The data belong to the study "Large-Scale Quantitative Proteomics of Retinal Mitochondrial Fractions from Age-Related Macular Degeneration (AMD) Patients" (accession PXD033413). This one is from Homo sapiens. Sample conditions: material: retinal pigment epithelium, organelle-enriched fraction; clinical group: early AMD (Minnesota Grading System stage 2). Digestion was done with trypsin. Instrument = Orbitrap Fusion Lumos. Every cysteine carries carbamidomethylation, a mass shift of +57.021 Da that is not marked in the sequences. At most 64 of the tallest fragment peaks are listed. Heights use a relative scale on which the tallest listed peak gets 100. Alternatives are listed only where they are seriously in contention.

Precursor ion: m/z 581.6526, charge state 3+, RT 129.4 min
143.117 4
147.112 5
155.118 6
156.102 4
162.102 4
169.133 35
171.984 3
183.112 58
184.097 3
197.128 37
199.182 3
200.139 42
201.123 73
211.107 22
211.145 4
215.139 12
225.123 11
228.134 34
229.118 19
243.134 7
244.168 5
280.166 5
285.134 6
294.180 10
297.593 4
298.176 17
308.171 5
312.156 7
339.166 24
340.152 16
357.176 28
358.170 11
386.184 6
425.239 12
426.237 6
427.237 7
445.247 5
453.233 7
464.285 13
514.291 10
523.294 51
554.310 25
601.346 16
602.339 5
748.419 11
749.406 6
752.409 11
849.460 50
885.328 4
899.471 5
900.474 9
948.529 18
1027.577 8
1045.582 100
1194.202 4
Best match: EVEINIPVTFHGLFK
ID confidence: confident, 99%
Alternatives: nothing close
Modifications: none
Chemical formula: C83H127N19O22
Error: -2.5 ppm
Share of listed intensity explained: 78%
Cleavages seen: 9 of 14
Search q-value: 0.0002
Source protein: Retinoid isomerohydrolase (RPE65, Q16518)
Residues: 517-531
Organism: Homo sapiens
Specificity: one end was not made by the enzyme
Stretches of unproven order: E1-V2, E3-I6, G12-L13
Peak annotations: y9 (1045.58) | a2 (201.12) | y9(2+) (523.29) | y7 (849.46) | internal IN-CO (200.14) | internal PV (197.13) | internal PV-CO (169.13) | internal IN (228.13) | internal EIN (357.18) | internal EIN-H2O (339.17) | b2-H2O (211.11) | b2 (229.12) | y8 (948.53) | internal PVT (298.18) | y5 (601.35) | b3-H2O (340.15) | y4 (464.29) | internal EI-CO (215.14) | y6 (748.42) | internal EI-H2O (225.12) | y2 (294.18) | y9-H2O(2+) (514.29) | y9-H2O (1027.58) | internal EI (243.13) | b4-H2O (453.23) | y13-NH3(2+) (749.41) | internal TFH (386.18) | internal FH (285.13) | internal HGL (308.17) | internal PVTF (445.25) | internal PVT-H2O (280.17) | y1 (147.11) | internal IP (211.15)